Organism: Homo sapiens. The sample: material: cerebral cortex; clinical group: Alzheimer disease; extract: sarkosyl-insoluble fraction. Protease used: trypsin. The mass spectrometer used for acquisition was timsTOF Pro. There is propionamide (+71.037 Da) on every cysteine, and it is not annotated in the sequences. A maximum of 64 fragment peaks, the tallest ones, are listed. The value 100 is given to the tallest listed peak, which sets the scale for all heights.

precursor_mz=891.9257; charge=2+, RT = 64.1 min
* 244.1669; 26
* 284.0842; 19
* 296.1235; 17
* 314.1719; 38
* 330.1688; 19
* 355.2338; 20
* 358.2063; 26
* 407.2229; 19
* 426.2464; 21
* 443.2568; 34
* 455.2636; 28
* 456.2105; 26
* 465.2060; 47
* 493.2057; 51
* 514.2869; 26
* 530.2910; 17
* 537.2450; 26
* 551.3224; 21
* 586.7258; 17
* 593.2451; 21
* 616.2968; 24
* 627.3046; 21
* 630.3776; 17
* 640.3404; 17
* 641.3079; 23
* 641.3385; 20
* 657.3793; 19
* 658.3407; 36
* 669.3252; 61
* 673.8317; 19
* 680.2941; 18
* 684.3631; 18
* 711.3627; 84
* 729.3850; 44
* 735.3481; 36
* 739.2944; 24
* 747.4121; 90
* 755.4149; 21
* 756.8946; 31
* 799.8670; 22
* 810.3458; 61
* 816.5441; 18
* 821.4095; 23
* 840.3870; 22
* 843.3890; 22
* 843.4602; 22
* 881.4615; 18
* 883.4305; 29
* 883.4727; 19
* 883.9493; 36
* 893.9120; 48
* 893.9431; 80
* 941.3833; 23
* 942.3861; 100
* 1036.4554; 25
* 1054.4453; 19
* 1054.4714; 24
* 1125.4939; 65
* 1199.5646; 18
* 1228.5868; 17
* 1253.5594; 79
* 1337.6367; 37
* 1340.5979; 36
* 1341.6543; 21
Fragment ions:
- 537.2450: y4
- 739.2944: y6
- 810.3458: y7
- 941.3833: y8
- 1054.4714: y9
- 1125.4939: y10
- 1253.5594: y12
- 1340.5979: y13
- 330.1688: b3
- 443.2568: b4
- 530.2910: b5
- 658.3407: b7
- 729.3850: b8
- 1036.4554: y9-H2O
- 640.3404: b7-H2O
- 711.3627: b8-H2O
- 1228.5868: b13-H2O
Best match: ESIISGAALMADSSCTR, probability 0.99
Modified residues: only the fixed ones; Explained intensity: 31%; Cleavages seen: 9 of 16; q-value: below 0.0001; Measured neutral mass: 1781.837 Da; Residues the ladder does not order: E1-I3, G6-A7, D12-S13, S14-R17